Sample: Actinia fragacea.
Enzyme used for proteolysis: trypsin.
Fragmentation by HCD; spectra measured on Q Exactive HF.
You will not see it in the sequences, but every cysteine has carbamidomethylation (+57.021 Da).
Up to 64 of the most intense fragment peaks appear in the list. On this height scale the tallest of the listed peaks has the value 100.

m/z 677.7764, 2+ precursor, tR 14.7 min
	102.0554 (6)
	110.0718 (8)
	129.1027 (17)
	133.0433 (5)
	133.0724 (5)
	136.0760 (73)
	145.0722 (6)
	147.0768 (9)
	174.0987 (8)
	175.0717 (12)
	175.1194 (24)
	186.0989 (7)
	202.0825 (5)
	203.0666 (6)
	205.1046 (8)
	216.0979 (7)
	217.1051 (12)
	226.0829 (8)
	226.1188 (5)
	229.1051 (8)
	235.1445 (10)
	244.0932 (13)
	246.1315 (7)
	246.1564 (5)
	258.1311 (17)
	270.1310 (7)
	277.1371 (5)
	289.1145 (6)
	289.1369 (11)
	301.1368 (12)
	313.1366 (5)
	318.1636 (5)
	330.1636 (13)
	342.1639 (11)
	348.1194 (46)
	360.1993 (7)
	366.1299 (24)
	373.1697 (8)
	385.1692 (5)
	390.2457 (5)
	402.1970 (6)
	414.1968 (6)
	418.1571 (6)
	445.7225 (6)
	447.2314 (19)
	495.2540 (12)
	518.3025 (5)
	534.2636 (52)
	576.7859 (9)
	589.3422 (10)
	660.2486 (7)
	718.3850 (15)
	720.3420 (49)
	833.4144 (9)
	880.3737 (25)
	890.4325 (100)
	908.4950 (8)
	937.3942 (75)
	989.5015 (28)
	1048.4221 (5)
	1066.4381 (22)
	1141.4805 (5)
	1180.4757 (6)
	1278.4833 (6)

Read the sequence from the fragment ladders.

The neutral mass calculated from the precursor m/z 677.7764 and charge 2+ is 1353.538 Da.

y series | from C-terminus | start H2O + H+ (19.018):
y1 175.1194: +156.1016 = R
y2 246.1564: +71.0370 = A
y3 360.1993: +114.0429 = N
y4 447.2314: +87.0321 = S
y5 534.2636: +87.0322 = S
y6 720.3420: +186.0784 = W
y7 880.3737: +160.0317 = C(+57.02)
y8 937.3942: +57.0205 = G
y9 1066.4381: +129.0439 = E
y10 1180.4757: +114.0376 = N
The last y ion falls 174.07 short of MH+, which corresponds to a mass that would fit S + S

b ions read from the N-terminal end; the starting point is a proton (1.007):
b2 175.0717: +174.0644 = a mass that would fit S + S
b3 289.1145: +114.0428 = N
b4 418.1571: +129.0426 = E

Putting the steps together: [174.0644 Da]NEGCWSSNAR. This is not a full sequence.

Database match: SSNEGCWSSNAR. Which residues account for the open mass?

SS accounts for the 174.0644 gap (calc. 174.064).
The whole peptide comes to 1353.537 Da, against 1353.538 measured.

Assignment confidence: 99%
Matched peaks:
937.3942	y8
534.2636	y5
720.3420	y6
880.3737	y7
175.1194	y1
1066.4381	y9
447.2314	y4
175.0717	b2
147.0768	a2
360.1993	y3
1180.4757	y10
289.1145	b3
418.1571	b4
102.0554	imm. E
1048.4221	y9-H2O
246.1564	y2
133.0433	imm. C(cam)